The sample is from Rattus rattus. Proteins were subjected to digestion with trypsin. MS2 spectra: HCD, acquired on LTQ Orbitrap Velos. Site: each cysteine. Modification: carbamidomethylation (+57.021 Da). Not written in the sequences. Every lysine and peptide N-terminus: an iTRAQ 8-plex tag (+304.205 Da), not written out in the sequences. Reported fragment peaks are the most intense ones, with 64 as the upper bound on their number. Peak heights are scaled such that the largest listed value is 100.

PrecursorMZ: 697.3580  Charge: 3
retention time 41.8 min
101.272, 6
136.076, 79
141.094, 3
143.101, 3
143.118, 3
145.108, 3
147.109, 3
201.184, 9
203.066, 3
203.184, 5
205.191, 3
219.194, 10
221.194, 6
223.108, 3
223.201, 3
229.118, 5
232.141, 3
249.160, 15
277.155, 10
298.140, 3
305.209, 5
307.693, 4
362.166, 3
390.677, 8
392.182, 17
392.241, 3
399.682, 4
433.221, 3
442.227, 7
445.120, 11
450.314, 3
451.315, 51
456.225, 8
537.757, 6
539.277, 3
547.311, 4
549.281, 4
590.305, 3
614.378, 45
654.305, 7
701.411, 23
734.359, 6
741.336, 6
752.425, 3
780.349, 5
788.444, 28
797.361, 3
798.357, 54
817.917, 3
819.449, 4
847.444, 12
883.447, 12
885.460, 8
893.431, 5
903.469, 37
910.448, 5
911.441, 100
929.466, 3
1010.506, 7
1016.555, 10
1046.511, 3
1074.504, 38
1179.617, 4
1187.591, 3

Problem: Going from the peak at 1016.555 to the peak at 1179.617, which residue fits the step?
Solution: The distance between the peaks is 163.062, which fits the residue mass of tyrosine (Y), 163.063.

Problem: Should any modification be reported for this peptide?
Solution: Yes, it carries oxidation on M2.

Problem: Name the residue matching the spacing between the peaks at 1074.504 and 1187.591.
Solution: Peak-to-peak difference 113.087; matches leucine or isoleucine (L/I), residue mass 113.084.

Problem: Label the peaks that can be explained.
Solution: 911.441: b6; 136.076: Imm-Y; 798.357: b5; 451.315: y1; 614.378: y2; 1074.504: b7; 903.469: y5; 788.444: y4; 701.411: y3; 392.182: internal YLD; 249.160: internal IY-CO; 883.447: a6; 847.444: b6-CH4SO; 277.155: internal IY; 1016.555: y6; 885.460: y5-H2O; 654.305: b3; 1010.506: b7-CH4SO; 741.336: b4; 734.359: b5-CH4SO; 229.118: internal LD; 780.349: b5-H2O; 305.209: tag ion; 893.431: b6-H2O; 307.693: y2++; 1179.617: y7; 1187.591: b8; 203.066: internal DS; 1046.511: a7; 392.241: b1; 539.277: b2; 590.305: y7++

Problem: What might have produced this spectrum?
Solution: SM[+15.9949]DSGIYLDSSYK 0.99

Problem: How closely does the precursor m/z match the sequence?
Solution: The m/z should be 697.3572 in theory, so the error is +1.1 ppm.